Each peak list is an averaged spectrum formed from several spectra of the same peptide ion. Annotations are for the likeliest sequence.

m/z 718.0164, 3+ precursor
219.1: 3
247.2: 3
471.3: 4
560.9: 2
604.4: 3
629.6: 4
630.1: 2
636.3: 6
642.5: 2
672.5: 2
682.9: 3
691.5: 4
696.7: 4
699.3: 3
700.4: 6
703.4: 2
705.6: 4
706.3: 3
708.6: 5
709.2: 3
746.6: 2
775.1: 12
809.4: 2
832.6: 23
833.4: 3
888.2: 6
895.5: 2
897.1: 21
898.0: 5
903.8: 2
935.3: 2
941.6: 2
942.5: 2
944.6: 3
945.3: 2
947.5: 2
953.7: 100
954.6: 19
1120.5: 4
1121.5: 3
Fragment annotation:
y(7)+ 809.4
y(10)+ +PVD 1120.5
y(10)++ 560.9
y(11)++ +H 629.6
y(14)++ +GAY 775.1
y(15)++ +D 832.6
y(16)++ +E 897.1
y(17)++ +L 953.7
b(2)+ +FV 247.2
b(5)+ +LED 604.4
b(8)+ +GAY 895.5
y(17)-H2O++ 944.6
b(4)-H2O+ 471.3
a(2)+ 219.1
y(10)+ isotope 1121.5
Putative peptide: FVLEDGAYHPVDSSELAFR
Certainty: fairly confident
PTMs: none
Formula: C98H142N24O31
Order not fixed by the main ion series: F1-V2, G6-Y8, P10-D12, S13-R19

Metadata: organism=Schizosaccharomyces pombe. The data were collected using CID fragmentation. The fragment scans are low resolution (about ±0.5 m/z).